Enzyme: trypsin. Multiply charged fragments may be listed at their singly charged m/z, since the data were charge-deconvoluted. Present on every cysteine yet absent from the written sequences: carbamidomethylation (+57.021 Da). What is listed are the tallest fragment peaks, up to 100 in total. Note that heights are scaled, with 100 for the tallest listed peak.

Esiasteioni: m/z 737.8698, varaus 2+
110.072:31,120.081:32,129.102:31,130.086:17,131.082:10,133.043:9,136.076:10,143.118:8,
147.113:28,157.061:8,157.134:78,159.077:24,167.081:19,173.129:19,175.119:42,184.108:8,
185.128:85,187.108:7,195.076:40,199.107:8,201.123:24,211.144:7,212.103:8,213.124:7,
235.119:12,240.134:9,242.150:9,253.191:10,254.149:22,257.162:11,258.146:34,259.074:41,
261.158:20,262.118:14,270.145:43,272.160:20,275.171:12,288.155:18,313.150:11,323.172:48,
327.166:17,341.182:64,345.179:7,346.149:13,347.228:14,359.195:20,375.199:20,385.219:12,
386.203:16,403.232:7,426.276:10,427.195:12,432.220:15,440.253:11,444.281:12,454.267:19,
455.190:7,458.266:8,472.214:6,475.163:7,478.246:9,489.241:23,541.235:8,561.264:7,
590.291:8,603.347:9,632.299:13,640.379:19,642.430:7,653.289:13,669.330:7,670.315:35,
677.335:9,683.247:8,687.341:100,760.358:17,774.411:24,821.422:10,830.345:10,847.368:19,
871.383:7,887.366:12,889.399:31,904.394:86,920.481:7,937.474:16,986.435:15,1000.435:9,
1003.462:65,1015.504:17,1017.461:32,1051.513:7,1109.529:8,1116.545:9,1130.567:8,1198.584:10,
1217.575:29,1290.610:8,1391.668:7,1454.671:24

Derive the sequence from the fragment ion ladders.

The precursor ion at m/z 737.8698 carries charge 2+, so its neutral mass is 1473.725 Da.

y series (read from the C-terminus; start 19.018, water plus a proton):
y1 147.113: +128.095 = K
y2 261.158: +114.045 = N
y3 375.199: +114.041 = N
y4 489.241: +114.042 = N
y5 590.291: +101.050 = T
y6 687.341: +97.050 = P
y7 847.368: +160.027 = C(+57.02)
y8 904.394: +57.026 = G
y9 1003.462: +99.068 = V
y10 1116.545: +113.083 = L/I
y12 1290.610: +174.065 = a mass that would fit S + S
Mass difference, last y ion to MH+: 184.12 = a gap that could be A + L/I

Take a proton (1.007) as the start and read the b series from the N-terminus:
b2 185.128: +184.121 = a gap that could be A + L/I
b3 272.160: +87.032 = S
b4 359.195: +87.035 = S

Sequence with mass gaps: [gap 184.121]SSLVGCPTNNNK. L is written for L/I.

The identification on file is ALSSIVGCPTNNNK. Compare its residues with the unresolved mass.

184.121 = AL (calculated 184.121)
Total: 1473.725 Da calculated, 1473.725 Da from the precursor.

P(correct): 99%
Marked peaks:
147.11 y1
261.16 y2
375.20 y3
489.24 y4
590.29 y5
687.34 y6
847.37 y7
904.39 y8
1003.46 y9
1116.55 y10
1290.61 y12
185.13 b2
272.16 b3
359.20 b4
129.10 y1-H2O
130.09 y1-NH3
472.21 y4-NH3
669.33 y6-H2O
670.32 y6-NH3
830.35 y7-NH3
887.37 y8-NH3
986.44 y9-NH3
254.15 b3-H2O
341.18 b4-H2O
454.27 b5-H2O
157.13 a2
173.13 internal-LS-CO
199.11 internal-PT
201.12 internal-LS
270.15 internal-LSS-H2O
288.16 internal-LSS
313.15 internal-PTN
427.20 internal-PTNN
541.24 internal-PTNNN
133.04 immonium C(cam)